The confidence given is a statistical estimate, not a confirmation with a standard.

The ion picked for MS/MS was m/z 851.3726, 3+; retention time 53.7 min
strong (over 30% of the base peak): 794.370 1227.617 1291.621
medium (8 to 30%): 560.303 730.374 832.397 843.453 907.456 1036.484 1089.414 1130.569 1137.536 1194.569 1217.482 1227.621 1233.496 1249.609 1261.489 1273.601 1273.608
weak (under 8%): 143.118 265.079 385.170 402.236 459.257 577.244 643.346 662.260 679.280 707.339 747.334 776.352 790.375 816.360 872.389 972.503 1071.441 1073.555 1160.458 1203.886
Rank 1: GLC[Carbamidomethyl]SNFLC[Carbamidomethyl]DATPGTEISM[Oxidation]TGPTGK, carrying a sodium ion in place of a proton (+21.982 Da) at an undetermined site - 90%
Measured neutral mass: 2551.096 Da
Assignments: a2 = 143.118; int(PGTE) = 385.170; y4 = 402.236; y5 = 459.257; y6 = 560.303; b6-NH3 = 662.260; b6 = 679.280; y7 = 707.339; y8-CH4SO = 730.374; y8-H2O = 776.352; y8 = 794.370; y9-CH4SO = 843.453; y9 = 907.456; y10-CH4SO = 972.503; y10 = 1036.484; b9 = 1089.414; y12-CH4SO = 1130.569; y11 = 1137.536; b10 = 1160.458; y12 = 1194.569; y13-CH4SO = 1227.621; a11 = 1233.496; b11 = 1261.489; y13-H2O = 1273.608; y13 = 1291.621

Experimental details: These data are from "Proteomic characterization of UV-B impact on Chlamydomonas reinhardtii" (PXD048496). Sample origin: Chlamydomonas reinhardtii. Sample conditions: material: cells, membrane-enriched pellet; treatment: control (UV-B blocked); time: 16 h; medium: High Salt Medium. The protein sample was treated with trypsin for digestion. Instrument of acquisition: Q Exactive HF.